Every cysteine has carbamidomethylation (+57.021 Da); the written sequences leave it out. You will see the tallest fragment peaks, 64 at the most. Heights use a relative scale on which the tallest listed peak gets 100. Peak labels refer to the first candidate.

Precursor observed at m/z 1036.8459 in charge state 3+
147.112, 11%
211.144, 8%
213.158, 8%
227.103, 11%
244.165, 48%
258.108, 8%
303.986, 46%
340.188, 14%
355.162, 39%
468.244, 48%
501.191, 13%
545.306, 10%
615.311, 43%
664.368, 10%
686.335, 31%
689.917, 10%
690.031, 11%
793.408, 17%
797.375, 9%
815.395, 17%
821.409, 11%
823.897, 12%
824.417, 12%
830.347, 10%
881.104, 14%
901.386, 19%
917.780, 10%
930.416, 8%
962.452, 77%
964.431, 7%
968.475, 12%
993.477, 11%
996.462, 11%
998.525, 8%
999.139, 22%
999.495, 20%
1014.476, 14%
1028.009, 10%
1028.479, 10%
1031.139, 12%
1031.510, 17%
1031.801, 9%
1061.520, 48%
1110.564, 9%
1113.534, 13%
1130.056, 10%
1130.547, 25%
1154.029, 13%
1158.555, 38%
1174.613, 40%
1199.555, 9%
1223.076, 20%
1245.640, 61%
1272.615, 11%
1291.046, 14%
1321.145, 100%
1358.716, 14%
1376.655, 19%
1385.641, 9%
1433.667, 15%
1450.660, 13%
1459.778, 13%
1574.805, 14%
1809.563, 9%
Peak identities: 147.11 y1, 244.17 y2, 1130.06 y20++, 1158.56 y21++, 1223.08 y22++, 1272.62 y23++, 1321.15 y24++, 211.14 b2, 340.19 b3, 468.24 b4, 664.37 b6, 793.41 b7, 1061.52 b20++, 1376.66 b25++, 815.40 y14-NH3++, 355.16 internal-PEQ
Possible sequences:
* LPEQPVEGPSEIADSSMTRPQEMLELPK	0.90
Formula: C133H218N34O47S2
Monoisotopic mass: 3107.5155 Da
Mass error: +0.1 ppm
Bonds covered: 11 of 27
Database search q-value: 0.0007
Protein match: Protein SON (SON, F1MYN8)
Location: 336-363
Taxon: Bos taurus
Observed mass: 3107.516 Da
Residues whose order the peaks leave open: L1-P2, P9-P20, Q21-E25

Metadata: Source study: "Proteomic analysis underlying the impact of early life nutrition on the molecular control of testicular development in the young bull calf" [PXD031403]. Taxon: Bos taurus. Conditions of this sample: material: testes parenchyma. Digested with trypsin. Instrument: Q Exactive; fragmentation: HCD.